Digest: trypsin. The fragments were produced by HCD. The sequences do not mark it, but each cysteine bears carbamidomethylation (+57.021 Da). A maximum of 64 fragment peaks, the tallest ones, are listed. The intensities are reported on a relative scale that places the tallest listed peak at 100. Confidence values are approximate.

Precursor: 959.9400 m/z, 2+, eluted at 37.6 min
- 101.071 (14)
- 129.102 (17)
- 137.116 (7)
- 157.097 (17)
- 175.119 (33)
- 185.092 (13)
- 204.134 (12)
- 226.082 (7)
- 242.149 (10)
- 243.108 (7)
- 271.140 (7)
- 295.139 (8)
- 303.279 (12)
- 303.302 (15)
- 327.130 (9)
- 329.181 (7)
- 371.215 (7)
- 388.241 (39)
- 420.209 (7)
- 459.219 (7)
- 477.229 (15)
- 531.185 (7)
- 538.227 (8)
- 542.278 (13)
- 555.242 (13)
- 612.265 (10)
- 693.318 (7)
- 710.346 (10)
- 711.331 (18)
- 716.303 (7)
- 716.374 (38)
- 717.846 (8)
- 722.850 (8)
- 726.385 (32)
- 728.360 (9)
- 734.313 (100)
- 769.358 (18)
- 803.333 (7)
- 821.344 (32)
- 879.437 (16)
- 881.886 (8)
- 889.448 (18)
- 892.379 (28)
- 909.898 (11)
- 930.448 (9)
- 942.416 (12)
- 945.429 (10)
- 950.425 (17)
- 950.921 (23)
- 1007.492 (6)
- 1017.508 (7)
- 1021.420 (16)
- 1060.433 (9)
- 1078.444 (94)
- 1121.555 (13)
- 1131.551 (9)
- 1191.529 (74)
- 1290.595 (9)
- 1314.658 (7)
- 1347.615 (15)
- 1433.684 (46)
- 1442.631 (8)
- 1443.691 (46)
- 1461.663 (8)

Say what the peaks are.
204.134  y2
420.209  y4
477.229  y5
734.313  y7
821.344  y8
892.379  y9
1021.420  y10
1078.444  y11
1191.529  y12
1290.595  y13
1347.615  y14
1461.663  y15
242.149  b3
329.181  b4
728.360  b8
129.102  y1-H2O
459.219  y5-H2O
716.303  y7-H2O
803.333  y8-H2O
1060.433  y11-H2O
555.242  b6-NH3
612.265  b7-NH3
710.346  b8-H2O
711.331  b8-NH3
101.071  a2
157.097  int(GV)
185.092  int(SP)
271.140  int(NGV)
531.185  int(PCGSE)

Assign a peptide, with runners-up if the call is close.
GALSENGVIGEASPCGSEGK
Posterior probability: 99%